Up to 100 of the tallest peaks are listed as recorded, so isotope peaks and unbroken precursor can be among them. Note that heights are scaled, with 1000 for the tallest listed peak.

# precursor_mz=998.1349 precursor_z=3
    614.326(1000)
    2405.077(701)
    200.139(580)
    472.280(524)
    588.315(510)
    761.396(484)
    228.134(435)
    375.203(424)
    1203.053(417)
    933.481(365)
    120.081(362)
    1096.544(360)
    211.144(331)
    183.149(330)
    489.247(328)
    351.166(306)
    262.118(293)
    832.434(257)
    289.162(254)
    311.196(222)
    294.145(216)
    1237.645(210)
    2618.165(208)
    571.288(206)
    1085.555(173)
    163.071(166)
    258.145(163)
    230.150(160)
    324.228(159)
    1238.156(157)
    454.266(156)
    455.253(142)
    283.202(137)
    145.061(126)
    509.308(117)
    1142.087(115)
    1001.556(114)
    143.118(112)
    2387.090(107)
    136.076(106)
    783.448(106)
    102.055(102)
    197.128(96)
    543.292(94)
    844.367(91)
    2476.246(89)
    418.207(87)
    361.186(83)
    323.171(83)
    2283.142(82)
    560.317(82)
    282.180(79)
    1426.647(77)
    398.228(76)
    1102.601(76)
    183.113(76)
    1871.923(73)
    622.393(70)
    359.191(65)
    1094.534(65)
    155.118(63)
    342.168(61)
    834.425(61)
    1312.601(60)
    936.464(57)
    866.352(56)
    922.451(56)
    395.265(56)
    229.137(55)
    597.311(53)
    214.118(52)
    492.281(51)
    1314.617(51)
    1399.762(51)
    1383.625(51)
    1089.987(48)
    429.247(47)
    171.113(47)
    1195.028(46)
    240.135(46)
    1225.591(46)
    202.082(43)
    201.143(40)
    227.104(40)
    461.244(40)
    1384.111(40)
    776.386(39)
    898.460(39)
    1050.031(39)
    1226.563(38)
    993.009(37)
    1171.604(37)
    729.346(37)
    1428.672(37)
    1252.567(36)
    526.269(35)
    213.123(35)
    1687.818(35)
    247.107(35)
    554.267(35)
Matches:
1. NLFNVPETSSNLDINSEYTAFPVENR plus a sodium ion in place of a proton (+21.982 Da), site not determined - 90%
Taxon: Bacillus subtilis | Precursor neutral mass: 2991.383 Da
Fragment assignments: 102.06 imm. E | 120.08 imm. F | 136.08 imm. Y | 197.13 VP internal | 200.14 a2 | 201.14 a2+i | 202.08 SN internal | 214.12 NV internal | 227.10 PE internal | 228.13 b2 | 229.14 b2+i | 262.12 FN internal | 289.16 y2 | 361.19 FNV internal | 375.20 b3 | 418.21 y3 | 489.25 b4 | 560.32 a5 | 571.29 b5-NH3 | 588.32 b5 | 614.33 y5 | 761.40 y6 | 832.43 y7 | 933.48 y8 | 1089.99 y19²⁺ | 1096.54 y9 | 1203.05 y21²⁺ | 1225.59 y10 | 1252.57 y22²⁺ | 1312.60 y11 | 1426.65 y12 | 2387.09 y21-H2O | 2405.08 y21 | 2618.17 y23

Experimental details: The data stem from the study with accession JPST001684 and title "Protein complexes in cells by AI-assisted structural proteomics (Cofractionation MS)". Sampled organism(s): Bacillus subtilis subsp. subtilis str. 168. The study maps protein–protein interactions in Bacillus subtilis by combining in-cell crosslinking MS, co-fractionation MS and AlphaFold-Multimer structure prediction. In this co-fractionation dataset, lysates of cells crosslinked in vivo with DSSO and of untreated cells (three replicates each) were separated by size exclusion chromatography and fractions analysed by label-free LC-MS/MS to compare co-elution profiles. Sample conditions: strain: 168. Enzyme: trypsin. These spectra were measured on Q Exactive.